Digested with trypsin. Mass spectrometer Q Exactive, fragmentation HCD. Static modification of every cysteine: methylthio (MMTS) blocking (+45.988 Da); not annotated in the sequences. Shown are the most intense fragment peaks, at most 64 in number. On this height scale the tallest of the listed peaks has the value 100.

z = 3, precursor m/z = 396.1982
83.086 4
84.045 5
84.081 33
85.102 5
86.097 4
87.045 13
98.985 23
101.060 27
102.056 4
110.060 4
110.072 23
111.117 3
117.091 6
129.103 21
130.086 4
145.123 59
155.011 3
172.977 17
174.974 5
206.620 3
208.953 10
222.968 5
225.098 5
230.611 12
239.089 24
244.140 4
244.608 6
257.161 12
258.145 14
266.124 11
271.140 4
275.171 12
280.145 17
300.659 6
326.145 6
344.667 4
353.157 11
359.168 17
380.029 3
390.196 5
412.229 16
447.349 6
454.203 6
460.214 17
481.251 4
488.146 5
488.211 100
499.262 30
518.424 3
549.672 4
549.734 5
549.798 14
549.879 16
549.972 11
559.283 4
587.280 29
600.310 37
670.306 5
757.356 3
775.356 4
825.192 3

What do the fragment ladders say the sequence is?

With a charge of 3+, the precursor at m/z 396.1982 amounts to 1185.573 Da as a neutral molecule.

From a start of water plus a proton (19.018), the y ions read from the C-terminal end:
y2 275.171: +256.153 = tentatively K + Q, order unknown
y3 412.229: +137.058 = H
y4 499.262: +87.033 = S
y5 600.310: +101.048 = T
Delta (MH+ - last y): 586.27 = a gap of unknown composition

b series, read from the N-terminus, beginning at a proton (1.007):
b2 244.140: +243.133 = tentatively D + K, or R + S, order unknown
b3 359.168: +115.028 = D
b4 488.211: +129.043 = E
b5 587.280: +99.069 = V
b7 775.356: +188.076 = tentatively G + M, or S + T, order unknown
Remainder from the last b ion to MH+ minus water: 393.21 = a gap of unknown composition

From these steps alone: (243.133 Da)DEVTSH(256.153 Da).

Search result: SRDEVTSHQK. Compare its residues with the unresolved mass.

SR weighs 243.133, for the gap of 243.133.
QK weighs 256.154, for the gap of 256.153.
The whole peptide comes to 1185.574 Da, against 1185.573 measured.

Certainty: 99%
Marked peaks: 275.17: y2, 412.23: y3, 206.62: y3^2+, 499.26: y4, 600.31: y5, 300.66: y5^2+, 244.14: b2, 359.17: b3, 488.21: b4, 244.61: b4^2+, 587.28: b5, 344.67: b6^2+, 775.36: b7, 129.10: y1-H2O, 130.09: y1-NH3, 257.16: y2-H2O, 258.15: y2-NH3, 481.25: y4-H2O, 757.36: b7-H2O, 460.21: a4, 559.28: a5, 390.20: precursor-H2O^3+, 225.10: int. SH, 266.12: int. HQ, 326.15: int. TSH, 353.16: int. SHQ, 454.20: int. TSHQ, 84.05: immonium E-H2O, 84.08: immonium K-NH3, 102.06: immonium E, 110.07: immonium H